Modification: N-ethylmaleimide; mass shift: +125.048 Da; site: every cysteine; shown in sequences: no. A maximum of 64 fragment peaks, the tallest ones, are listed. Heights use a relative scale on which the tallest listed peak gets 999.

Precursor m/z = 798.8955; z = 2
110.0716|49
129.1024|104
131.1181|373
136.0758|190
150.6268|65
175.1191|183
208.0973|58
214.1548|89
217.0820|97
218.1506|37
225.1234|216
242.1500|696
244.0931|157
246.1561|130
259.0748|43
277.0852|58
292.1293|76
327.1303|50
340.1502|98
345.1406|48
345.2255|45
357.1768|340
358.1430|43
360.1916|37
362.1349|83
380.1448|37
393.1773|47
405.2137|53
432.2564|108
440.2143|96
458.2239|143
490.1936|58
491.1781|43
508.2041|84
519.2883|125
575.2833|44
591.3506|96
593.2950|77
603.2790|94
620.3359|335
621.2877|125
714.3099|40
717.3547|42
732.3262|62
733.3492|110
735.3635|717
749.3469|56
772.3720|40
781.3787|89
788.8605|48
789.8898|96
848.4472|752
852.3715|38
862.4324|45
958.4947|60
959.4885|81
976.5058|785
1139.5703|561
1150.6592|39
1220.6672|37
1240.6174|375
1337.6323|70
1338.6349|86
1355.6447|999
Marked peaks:
- 175.1191: y1 +R
- 246.1561: y2 +A
- 345.2255: y3 +V
- 432.2564: y4 +S
- 519.2883: y5 +S
- 620.3359: y6 +T
- 735.3635: y7 +D
- 848.4472: y8 +L
- 976.5058: y9 +Q
- 1139.5703: y10 +Y
- 1240.6174: y11 +T
- 1355.6447: y12 +D
- 242.1500: b2 +LQ
- 357.1768: b3 +D
- 458.2239: b4 +T
- 621.2877: b5 +Y
- 749.3469: b6 +Q
- 862.4324: b7 +L
- 717.3547: y7-H2O
- 958.4947: y9-H2O
- 959.4885: y9-NH3
- 1337.6323: y12-H2O
- 733.3492: y13-H2O(2+)
- 225.1234: b2-NH3
- 340.1502: b3-NH3
- 440.2143: b4-H2O
- 603.2790: b5-H2O
- 732.3262: b6-NH3
- 214.1548: a2
- 593.2950: a5
- 789.8898: prec-H2O(2+)
- 217.0820: internal DT
- 244.0931: internal QD
- 292.1293: internal YQ
- 327.1303: internal QDT-H2O
- 345.1406: internal QDT
- 362.1349: internal DTY-H2O
- 380.1448: internal DTY
- 393.1773: internal TYQ
- 405.2137: internal YQL
- 508.2041: internal QDTY
- 136.0758: immonium Y
- 1338.6349: y12-H2O+i
Peptide: LQDTYQLDTSSVAR (99%)
Mods: none
Error: -1.7 ppm
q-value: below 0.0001
Taxon: Drosophila melanogaster
Neutral mass: 1595.776 Da
Order not shown by the fragments: L1-Q2

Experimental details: Biological source: Drosophila melanogaster. Conditions of this sample: strain: S2R+; material: cells; genotype: control knockdown (lacZ dsRNA). For digestion, trypsin was used. Acquisition: HCD on Q Exactive Plus.